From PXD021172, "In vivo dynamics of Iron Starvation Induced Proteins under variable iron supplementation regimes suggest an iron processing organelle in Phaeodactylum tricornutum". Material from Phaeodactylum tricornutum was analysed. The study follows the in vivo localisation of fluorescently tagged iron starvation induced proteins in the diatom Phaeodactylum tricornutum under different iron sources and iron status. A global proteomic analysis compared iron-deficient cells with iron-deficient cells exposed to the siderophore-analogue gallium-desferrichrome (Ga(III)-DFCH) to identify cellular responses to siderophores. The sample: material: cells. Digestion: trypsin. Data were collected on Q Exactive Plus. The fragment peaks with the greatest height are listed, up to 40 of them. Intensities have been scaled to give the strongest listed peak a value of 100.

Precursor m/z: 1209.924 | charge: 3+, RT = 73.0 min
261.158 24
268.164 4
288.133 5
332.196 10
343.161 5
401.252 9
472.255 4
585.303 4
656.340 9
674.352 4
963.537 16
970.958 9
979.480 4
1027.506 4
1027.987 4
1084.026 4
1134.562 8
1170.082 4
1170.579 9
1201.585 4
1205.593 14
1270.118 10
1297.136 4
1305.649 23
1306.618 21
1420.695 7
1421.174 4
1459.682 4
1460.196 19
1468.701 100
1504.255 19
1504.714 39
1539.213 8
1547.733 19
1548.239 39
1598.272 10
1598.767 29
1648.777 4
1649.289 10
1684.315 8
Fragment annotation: 963.537 (y7+) | 970.958 (y16++) | 1027.506 (y17++) | 1084.026 (y18++) | 1134.562 (y19++) | 1170.082 (y20++) | 1205.593 (y21++) | 1270.118 (y22++) | 1305.649 (y23++) | 1468.701 (y26++) | 1547.733 (y28++) | 1598.272 (y29++) | 1648.777 (y30++) | 1684.315 (y31++) | 261.158 (b2+) | 332.196 (b3+) | 1297.136 (y23-NH3++) | 1459.682 (y26-H2O++) | 1460.196 (y26-NH3++) | 1539.213 (y28-NH3++) | 674.352 (b7-H2O+) | 343.161 (int. AEAA) | 1170.579 (y20++ isotope) | 1548.239 (y28++ isotope) | 1598.767 (y29++ isotope) | 1649.289 (y30++ isotope)
First choice: FLATTSAPNDAEAATLLGEAFNSQEDRELYINR
Match probability: 90%
Could also be: none
Intensity explained: 74%
Cleavages seen: 14 of 32
Organism: Phaeodactylum tricornutum
Precursor neutral mass: 3626.750 Da
Stretches of unproven order: F1-L2, S6-A7, P8-D10, G18-D26, R27-R33